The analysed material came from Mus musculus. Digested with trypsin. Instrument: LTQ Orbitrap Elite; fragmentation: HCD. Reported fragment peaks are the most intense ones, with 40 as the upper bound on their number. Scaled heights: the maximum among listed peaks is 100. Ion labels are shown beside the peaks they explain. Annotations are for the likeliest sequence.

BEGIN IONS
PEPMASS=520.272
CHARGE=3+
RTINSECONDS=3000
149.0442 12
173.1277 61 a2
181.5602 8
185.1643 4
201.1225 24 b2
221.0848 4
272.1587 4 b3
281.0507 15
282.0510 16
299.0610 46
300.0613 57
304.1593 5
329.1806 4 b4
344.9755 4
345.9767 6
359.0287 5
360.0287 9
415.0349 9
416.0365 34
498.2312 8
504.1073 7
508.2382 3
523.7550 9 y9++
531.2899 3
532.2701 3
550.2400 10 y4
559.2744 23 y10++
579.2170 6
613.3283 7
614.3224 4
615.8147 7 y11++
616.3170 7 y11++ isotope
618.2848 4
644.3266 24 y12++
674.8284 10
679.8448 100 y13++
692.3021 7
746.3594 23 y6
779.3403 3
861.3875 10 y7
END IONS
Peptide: TVAGLAGKDPVQC(+57.02)SR - near certain
Modifications: carbamidomethylation on C13
Backbone bonds with an ion: 8 of 14
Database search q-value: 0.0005
Protein: Parkinson disease protein 7 homolog (Park7, Q99LX0)
Location: 34-48
Species: Mus musculus
Neutral mass: 1557.794 Da
Order not fixed by the main ion series: T1-V2, G7-K8, P10-V11, Q12-R15